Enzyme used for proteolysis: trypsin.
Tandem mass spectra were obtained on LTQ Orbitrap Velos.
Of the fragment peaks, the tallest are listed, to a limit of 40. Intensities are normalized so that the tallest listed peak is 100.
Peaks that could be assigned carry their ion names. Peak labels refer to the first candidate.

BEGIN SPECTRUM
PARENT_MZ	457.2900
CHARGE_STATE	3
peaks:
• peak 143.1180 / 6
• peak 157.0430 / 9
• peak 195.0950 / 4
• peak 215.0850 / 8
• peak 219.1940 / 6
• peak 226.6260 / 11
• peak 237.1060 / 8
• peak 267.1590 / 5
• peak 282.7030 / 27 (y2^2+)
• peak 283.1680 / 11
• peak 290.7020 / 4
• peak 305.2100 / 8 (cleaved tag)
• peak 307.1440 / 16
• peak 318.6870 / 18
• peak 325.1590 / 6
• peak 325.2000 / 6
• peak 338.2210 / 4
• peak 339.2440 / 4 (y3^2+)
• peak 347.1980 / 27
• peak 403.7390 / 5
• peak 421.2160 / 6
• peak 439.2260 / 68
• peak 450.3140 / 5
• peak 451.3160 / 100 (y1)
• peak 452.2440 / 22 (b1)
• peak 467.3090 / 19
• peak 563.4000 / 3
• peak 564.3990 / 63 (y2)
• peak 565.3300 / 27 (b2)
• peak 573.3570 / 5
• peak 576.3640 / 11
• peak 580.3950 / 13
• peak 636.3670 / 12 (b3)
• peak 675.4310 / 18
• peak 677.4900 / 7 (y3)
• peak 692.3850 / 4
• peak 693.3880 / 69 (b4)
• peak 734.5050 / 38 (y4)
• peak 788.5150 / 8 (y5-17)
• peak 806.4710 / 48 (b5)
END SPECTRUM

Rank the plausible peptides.
1. [iTRAQ8plex]-M[Oxidation]LAGLLK[iTRAQ8plex] | very likely, 90%

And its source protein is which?
ABC transporter domain-containing protein (PTTT1_LOCUS36394, A0A8J9T8K2), residues 65 to 71.

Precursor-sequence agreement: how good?
The m/z should be 457.2947 in theory, so the error is -10.4 ppm.